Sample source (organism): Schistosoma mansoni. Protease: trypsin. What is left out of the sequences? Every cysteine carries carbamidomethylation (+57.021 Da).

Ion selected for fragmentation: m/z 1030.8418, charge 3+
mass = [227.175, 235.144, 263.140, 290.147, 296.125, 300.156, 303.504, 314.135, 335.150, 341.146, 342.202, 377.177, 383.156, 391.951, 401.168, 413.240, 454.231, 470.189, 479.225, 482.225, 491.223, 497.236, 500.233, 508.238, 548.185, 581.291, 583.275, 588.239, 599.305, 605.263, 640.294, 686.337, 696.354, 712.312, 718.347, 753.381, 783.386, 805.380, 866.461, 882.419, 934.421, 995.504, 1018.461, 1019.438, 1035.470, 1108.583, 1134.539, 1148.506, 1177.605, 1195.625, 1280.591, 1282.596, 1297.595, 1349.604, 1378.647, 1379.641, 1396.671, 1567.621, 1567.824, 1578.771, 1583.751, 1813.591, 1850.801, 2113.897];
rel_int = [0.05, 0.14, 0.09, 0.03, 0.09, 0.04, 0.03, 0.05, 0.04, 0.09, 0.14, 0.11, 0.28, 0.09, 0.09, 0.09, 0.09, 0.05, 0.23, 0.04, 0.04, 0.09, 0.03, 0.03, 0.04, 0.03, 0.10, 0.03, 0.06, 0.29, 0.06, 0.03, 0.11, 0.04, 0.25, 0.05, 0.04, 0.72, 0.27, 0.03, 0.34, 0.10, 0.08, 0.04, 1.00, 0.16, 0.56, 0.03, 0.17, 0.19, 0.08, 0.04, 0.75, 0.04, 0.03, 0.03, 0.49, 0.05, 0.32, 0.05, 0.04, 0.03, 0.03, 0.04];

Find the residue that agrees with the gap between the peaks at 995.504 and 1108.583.
Gap: 113.079 | Match: leucine or isoleucine (L/I) | Residue mass: 113.084

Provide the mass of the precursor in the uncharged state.
The expression (m/z − 1.00728) × 3 evaluates to 3089.504 Da.

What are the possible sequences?
LIDAPENIELSPSESVVYVTESINNSDR
How sure: 0.99

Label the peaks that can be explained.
{"290.147": "y(2)", "377.177": "y(3)", "491.223": "y(4)", "605.263": "y(5)", "718.347": "y(6)", "805.380": "y(7)", "934.421": "y(8)", "1035.470": "y(9)", "1134.539": "y(10)", "1297.595": "y(11)", "1396.671": "y(12)", "227.175": "b(2)", "342.202": "b(3)", "413.240": "b(4)", "753.381": "b(7)", "866.461": "b(8)", "995.504": "b(9)", "1108.583": "b(10)", "1195.625": "b(11)", "588.239": "y(5)-NH3", "640.294": "y(11)-H2O++", "1378.647": "y(12)-H2O", "1379.641": "y(12)-NH3", "1282.596": "y(23)-NH3++", "1177.605": "b(11)-H2O", "1578.771": "b(15)-NH3", "235.144": "int VY-CO", "263.140": "int VY", "296.125": "int PSE-H2O", "300.156": "int IDA", "314.135": "int PSE", "341.146": "int PEN", "401.168": "int SPSE", "454.231": "int PENI", "500.233": "int PSESV", "583.275": "int PENIE", "599.305": "int PSESVV", "696.354": "int PENIEL"}